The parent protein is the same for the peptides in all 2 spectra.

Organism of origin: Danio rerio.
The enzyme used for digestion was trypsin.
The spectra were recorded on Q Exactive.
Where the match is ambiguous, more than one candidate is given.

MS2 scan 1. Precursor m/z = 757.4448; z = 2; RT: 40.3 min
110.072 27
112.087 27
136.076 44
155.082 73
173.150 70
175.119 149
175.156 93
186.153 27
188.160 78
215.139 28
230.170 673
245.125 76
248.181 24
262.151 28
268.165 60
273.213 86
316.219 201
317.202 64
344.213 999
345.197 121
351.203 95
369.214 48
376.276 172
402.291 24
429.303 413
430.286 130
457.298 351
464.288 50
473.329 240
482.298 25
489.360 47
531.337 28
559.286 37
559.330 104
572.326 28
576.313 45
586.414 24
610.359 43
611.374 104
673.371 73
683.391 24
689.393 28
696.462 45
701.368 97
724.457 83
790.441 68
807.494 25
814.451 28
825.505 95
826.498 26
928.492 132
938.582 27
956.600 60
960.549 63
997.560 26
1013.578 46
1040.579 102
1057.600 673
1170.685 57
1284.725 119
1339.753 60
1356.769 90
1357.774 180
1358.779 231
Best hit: (tmt)-NIPGITLQSVSR
ID confidence: 99%
Alternative assignments: none
Labelled peaks:
112.087	immonium R-NH3
155.082	PG internal
175.119	y1
215.139	IT internal
230.170	tag ion
245.125	y2-NH3
262.151	y2
268.165	IPG internal
316.219	a1
344.213	b1
345.197	y6++
369.214	PGIT internal
429.303	a2
457.298	b2
482.298	PGITL internal
559.286	y5-NH3
576.313	y5
610.359	PGITLQ internal
611.374	b4
689.393	y6
696.462	a5
724.457	b5
790.441	y7
807.494	b6-H2O
825.505	b6
938.582	b7
960.549	y9
1040.579	y10-NH3
1057.600	y10
1170.685	y11

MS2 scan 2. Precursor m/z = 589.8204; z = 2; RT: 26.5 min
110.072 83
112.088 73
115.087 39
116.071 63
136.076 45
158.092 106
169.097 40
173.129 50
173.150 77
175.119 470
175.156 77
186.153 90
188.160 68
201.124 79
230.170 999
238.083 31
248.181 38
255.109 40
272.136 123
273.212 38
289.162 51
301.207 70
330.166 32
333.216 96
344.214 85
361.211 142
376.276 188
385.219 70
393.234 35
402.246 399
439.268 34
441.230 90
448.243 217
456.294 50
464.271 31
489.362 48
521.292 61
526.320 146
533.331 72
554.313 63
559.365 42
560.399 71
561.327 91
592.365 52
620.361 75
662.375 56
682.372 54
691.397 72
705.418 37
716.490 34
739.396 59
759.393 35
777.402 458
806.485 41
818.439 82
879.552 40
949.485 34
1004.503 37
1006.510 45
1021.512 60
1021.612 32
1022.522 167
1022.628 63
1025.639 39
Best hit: (tmt)-MSITDLNR
ID confidence: 99%
Alternative assignments: none
Labelled peaks:
112.088	immonium R-NH3
158.092	y1-NH3
175.119	y1
230.170	tag ion
272.136	y2-NH3
289.162	y2
330.166	ITD internal
333.216	a1
361.211	b1
385.219	y3-NH3
402.246	y3
448.243	b2
533.331	a3
561.327	b3
662.375	b4
759.393	b5-H2O
777.402	b5
818.439	y7
Probably co-isolated: (tmt)-AYGVALK(tmt) (2+), giving y1 376.276, b2 464.271, y2 489.362, b3 521.292, y3 560.399, b4 620.361, b5 691.397, y5 716.490, y6 879.552

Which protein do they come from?
Ribosomal protein L4 (rpl4, Q7ZW95).

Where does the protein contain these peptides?
NIPGITLQSVSR (223-234), MSITDLNR (284-291).

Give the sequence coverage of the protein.
Covered: 20 of 375 residues = 5%.